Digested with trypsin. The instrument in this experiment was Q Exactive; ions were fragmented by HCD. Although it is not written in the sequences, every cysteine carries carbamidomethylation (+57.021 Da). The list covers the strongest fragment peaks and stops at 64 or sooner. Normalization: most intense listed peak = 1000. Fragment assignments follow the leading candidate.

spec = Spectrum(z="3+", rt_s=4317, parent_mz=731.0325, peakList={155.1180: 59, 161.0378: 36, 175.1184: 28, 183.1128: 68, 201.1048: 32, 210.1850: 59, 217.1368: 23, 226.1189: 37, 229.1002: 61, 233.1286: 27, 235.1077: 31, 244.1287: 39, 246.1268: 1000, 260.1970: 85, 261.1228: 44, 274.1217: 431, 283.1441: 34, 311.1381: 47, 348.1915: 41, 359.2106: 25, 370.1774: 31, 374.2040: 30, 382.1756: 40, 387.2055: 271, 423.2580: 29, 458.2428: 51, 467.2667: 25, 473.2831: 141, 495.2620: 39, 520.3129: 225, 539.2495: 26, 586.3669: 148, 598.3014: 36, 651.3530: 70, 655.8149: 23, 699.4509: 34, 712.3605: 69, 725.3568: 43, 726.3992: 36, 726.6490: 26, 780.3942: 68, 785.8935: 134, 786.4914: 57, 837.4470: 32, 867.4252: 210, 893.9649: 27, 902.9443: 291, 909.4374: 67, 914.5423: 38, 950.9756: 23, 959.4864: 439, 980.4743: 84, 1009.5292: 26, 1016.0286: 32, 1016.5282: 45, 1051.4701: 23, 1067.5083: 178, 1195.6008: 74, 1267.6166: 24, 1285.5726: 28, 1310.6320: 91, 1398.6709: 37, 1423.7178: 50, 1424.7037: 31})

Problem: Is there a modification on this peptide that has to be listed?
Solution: No modification to report.

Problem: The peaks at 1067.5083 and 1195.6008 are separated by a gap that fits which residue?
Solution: The observed gap, 128.0925, agrees with the residue mass of lysine (K), 128.0950.

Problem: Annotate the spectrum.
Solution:
y2: 260.1970
y3: 423.2580
y4: 520.3129
y5: 651.3530
y6: 780.3942
y7: 909.4374
y8: 980.4743
y9: 1067.5083
y10: 1195.6008
y10(2+): 598.3014
y11: 1310.6320
y11(2+): 655.8149
y12: 1423.7178
y12(2+): 712.3605
y13(2+): 785.8935
y14(2+): 867.4252
y15(2+): 902.9443
y16(2+): 959.4864
y17(2+): 1016.0286
b2: 274.1217
b3: 387.2055
b4: 458.2428
y16-NH3(2+): 950.9756
a2: 246.1268
a3: 359.2106
precursor-NH3(3+): 725.3568
internal MP-CO: 201.1048
internal MP: 229.1002
internal PY-CO: 233.1286
internal AY: 235.1077
internal DK: 244.1287
internal PY: 261.1228
internal YF-CO: 283.1441
internal YF: 311.1381
internal LAY: 348.1915
internal PYL: 374.2040
internal AYF: 382.1756
internal LAYF: 495.2620
internal YFLD: 539.2495
y17(2+) isotope: 1016.5282

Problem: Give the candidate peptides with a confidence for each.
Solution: CLLAYFLDKSAEEMPYLK
Match probability: 99%